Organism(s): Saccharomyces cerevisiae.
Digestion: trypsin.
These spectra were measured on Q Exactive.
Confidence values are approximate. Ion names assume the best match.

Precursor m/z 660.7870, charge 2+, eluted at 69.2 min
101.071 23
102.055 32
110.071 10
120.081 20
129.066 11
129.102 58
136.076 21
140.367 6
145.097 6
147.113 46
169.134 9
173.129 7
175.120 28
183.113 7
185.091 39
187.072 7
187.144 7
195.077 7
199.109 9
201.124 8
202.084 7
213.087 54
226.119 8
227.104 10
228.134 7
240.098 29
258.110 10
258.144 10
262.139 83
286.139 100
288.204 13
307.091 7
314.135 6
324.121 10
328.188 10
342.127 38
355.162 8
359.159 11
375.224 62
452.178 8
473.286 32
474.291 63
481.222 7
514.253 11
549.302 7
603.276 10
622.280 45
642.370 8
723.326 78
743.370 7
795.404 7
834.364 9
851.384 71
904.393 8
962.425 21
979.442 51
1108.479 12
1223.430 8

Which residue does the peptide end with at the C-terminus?
Arginine, symbol R.

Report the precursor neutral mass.
Subtract 1.00728 from the m/z and multiply the result by 2: 1319.559 Da.

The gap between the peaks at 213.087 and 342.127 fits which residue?
The gap equals 129.040 and corresponds to glutamate (E), which has a residue mass of 129.043.

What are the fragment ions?
- y1+ +R, 175.120
- y2+ +L, 288.204
- y4+ +GQ, 473.286
- y5+ +C(mmts), 622.280
- y6+ +T, 723.326
- y7+ +Q, 851.384
- y8+ +Q, 979.442
- y9+ +E, 1108.479
- y10++ +P, 603.276
- b2+ +DP, 213.087
- b3+ +E, 342.127
- y7-NH3+, 834.364
- y8-NH3+, 962.425
- y8-H2O++, 481.222
- b2-H2O+, 195.077
- b3-H2O+, 324.121
- b4-H2O+, 452.178
- a2+, 185.091
- a3+, 314.135
- PE-CO internal, 199.109
- PE internal, 227.104
- EQ-H2O internal, 240.098
- EQ internal, 258.110
- PEQ internal, 355.162
- Imm-Q, 101.071
- Imm-E, 102.055

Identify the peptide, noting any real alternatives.
  DPEQQTC(mmts)GQLR (confidence 0.99)

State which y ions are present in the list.
y1, y2, y4, y5, y6, y7, y8, y9 and y10.